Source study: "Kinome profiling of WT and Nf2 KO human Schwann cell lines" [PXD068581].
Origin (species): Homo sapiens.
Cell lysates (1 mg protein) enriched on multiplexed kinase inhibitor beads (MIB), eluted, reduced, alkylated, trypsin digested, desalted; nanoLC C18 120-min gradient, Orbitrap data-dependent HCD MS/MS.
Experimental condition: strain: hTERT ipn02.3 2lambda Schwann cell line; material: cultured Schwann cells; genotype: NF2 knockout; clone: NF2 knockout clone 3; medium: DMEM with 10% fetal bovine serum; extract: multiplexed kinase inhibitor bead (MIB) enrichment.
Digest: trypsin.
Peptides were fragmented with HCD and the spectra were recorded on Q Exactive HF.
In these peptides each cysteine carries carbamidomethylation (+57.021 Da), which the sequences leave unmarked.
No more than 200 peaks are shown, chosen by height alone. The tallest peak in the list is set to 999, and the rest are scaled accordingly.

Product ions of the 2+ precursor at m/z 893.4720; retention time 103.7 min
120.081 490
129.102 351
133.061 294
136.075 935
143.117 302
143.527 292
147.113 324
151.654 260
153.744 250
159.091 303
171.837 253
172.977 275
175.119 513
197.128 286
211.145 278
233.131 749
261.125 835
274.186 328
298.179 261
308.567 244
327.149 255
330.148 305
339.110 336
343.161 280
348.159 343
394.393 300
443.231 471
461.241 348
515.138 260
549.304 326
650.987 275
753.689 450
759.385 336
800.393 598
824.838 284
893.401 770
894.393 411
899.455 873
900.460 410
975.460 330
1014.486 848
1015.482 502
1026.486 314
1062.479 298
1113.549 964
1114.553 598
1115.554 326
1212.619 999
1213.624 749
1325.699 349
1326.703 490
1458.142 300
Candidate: M(ox)LSLLVVDVGNPEEVR
Reliability: near certain
Could also be: none
Elemental formula: C77H132N20O26S | Protein match: Gem-associated protein 4 (GEMIN4, P57678) | Residues: 832-847 | Species: Homo sapiens | Residues whose order the peaks leave open: M1-L2, G10-E14
Identified fragments: 175.119 y1; 197.128 b2-CH4SO; 233.131 a2; 261.125 b2; 274.186 y2; 330.148 b3-H2O; 348.159 b3; 443.231 b4-H2O; 461.241 b4; 800.393 y7; 899.455 y8; 900.460 y8 isotope; 1014.486 y9; 1015.482 y9 isotope; 1113.549 y10; 1114.553 y10 isotope; 1115.554 y10 2nd isotope; 1212.619 y11; 1213.624 y11 isotope; 1325.699 y12; 1326.703 y12 isotope